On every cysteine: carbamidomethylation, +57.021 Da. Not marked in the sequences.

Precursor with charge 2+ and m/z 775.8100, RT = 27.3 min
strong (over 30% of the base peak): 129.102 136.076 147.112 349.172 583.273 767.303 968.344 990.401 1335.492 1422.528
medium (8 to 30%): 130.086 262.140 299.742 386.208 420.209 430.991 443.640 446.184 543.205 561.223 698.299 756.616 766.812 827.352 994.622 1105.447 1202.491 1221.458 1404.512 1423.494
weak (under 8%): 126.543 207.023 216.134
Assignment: KSDDDYEDYASN(+0.98)K
Assignment confidence: near certain
PTMs: deamidation on N12 | Error: -0.1 ppm | Backbone bonds with an ion: 11 of 12 | Source protein: Gamma-aminobutyric acid receptor subunit gamma-2 (GABRG2, P18507) | Protein's organism: Homo sapiens | Residues the ladder does not order: none
Labelled peaks: 129.102 y1-H2O+, 130.086 y1-NH3+, 136.076 immonium Y, 147.112 y1+, 216.134 b2+, 262.140 y2+, 349.172 y3+, 420.209 y4+, 446.184 b4+, 543.205 b5-H2O+, 561.223 b5+, 583.273 y5+, 698.299 y6+, 766.812 prec-H2O++, 767.303 prec-NH3++, 827.352 y7+, 968.344 b8+, 990.401 y8+, 1105.447 y9+, 1335.492 y11+, 1404.512 b12+, 1422.528 y12+

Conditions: Sample organism: Homo sapiens. Note that fragmentation was by HCD.